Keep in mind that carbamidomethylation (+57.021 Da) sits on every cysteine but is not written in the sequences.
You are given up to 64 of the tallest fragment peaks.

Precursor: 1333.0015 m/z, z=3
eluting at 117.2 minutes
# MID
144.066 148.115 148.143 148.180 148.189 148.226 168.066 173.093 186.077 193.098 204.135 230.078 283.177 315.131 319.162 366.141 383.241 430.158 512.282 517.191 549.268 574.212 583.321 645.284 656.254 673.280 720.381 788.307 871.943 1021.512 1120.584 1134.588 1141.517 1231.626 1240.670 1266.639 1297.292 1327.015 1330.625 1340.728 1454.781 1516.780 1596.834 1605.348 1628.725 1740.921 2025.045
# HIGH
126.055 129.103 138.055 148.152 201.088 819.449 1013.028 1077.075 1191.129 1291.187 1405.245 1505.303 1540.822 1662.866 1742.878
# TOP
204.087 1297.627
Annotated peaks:
mz,ion
383.241,y3+
512.282,y4+
583.321,y5+
720.381,y6+
819.449,y7+
1021.512,y9+
1120.584,y10+
1516.780,y14+
1742.878,y16+
871.943,y16++
2025.045,y19+
1013.028,y19++
1077.075,y20++
1134.588,y21++
1191.129,y22++
1240.670,y23++
1291.187,y24++
1340.728,y25++
1405.245,y26++
1454.781,y27++
1505.303,y28++
1540.822,y29++
1605.348,y30++
1662.866,y31++
201.088,b2+
315.131,b3+
430.158,b4+
517.191,b5+
574.212,b6+
673.280,b7+
788.307,b8+
129.103,y1-H2O+
1596.834,y30-NH3++
656.254,b7-NH3+
173.093,a2+
645.284,a7+
230.078,int(ND)
283.177,int(KPG)
Best candidate: AENDSGVDEATVEVTVLDKPGKPEGPLEVSDVHAEHVK
Estimated probability: 99%
Elemental formula: C171H274N46O64 | Theoretical neutral mass: 3995.9600 Da | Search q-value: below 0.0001 | Protein match: Hemolin (A0A8R2M820) | Protein positions: 4235-4272 | Protein's organism: Bombyx mori | Neutral mass: 3995.983 Da | Residues whose order the peaks leave open: A1-E2, P20-K22, P23-E24, G25-E28, S30-D31, H36-K38

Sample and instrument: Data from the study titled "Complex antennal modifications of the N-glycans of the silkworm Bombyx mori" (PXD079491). Sample: Bombyx mori. Sample details: extract: HILIC glycopeptide enrichment, trypsin in-solution digest. enzyme=trypsin. The instrument in this experiment was Q Exactive HF; ions were fragmented by HCD.